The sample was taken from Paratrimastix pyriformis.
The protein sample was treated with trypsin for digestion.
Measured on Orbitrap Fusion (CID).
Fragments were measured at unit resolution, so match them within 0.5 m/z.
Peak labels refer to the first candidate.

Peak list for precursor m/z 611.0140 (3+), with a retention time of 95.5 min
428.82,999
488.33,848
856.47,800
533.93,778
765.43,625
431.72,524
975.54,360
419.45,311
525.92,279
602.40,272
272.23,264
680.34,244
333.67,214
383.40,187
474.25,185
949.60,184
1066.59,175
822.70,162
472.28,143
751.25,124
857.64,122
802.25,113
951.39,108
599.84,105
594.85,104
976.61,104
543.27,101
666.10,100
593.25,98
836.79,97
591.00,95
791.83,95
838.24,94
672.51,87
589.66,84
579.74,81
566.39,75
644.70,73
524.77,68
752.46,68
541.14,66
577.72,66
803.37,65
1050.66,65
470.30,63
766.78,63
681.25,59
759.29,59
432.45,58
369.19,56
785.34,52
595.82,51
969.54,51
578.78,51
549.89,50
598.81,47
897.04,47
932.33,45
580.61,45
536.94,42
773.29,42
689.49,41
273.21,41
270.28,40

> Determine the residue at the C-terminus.
R, that is, arginine.

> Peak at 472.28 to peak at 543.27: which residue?
The difference is 70.99, which corresponds to alanine (A), residue mass 71.04.

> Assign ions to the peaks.
270.28: y2-H2O | 272.23: y5^2+ | 333.67: b4^2+ | 383.40: b5^2+ | 428.82: y8^2+ | 431.72: b6^2+ | 472.28: y4 | 488.33: b7^2+ | 524.77: y10-H2O^2+ | 533.93: y10^2+ | 536.94: b8^2+ | 543.27: y5 | 680.34: b11^2+ | 759.29: y7 | 765.43: b5 | 856.47: y8 | 857.64: y8 iso1 | 969.54: y9 | 975.54: b7 | 976.61: b7 iso1 | 1066.59: y10

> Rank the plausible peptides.
(tmt)-HLADVPLPSEAPSLR, almost certain